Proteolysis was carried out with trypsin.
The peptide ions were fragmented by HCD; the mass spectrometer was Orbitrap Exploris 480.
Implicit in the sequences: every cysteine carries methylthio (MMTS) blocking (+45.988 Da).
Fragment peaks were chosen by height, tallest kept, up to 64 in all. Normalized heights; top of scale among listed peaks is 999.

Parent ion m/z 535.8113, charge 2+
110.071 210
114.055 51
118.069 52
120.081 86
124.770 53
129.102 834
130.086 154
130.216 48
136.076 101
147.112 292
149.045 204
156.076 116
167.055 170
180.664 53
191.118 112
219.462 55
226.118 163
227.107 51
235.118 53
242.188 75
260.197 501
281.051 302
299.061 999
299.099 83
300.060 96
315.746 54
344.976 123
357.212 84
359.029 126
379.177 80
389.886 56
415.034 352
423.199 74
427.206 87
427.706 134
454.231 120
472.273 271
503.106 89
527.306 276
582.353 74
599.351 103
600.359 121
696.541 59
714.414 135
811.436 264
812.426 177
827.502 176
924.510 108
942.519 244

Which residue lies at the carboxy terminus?
The residue is lysine (K).

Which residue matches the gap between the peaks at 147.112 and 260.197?
That is a gap of 113.085, so it matches leucine or isoleucine (L/I) (residue mass 113.084).

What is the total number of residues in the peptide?
Length: 9 residues.

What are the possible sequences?
KDLNKPDLK (confidence 99%)

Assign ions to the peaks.
y1-H2O	129.102
y2	260.197
y1	147.112
prec-NH3²⁺	527.306
y4	472.273
b7	811.436
y8	942.519
y7	827.502
b2-H2O	226.118
y1-NH3	130.086
y6	714.414
b4-NH3	454.231
b8	924.510
b5	599.351
b3	357.212
y2-H2O	242.188
y5-H2O	582.353
b2-NH3	227.107

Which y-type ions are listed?
y1, y2, y4, y6, y7 and y8.

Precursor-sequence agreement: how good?
Error -4.8 ppm vs. calculated m/z 535.8139.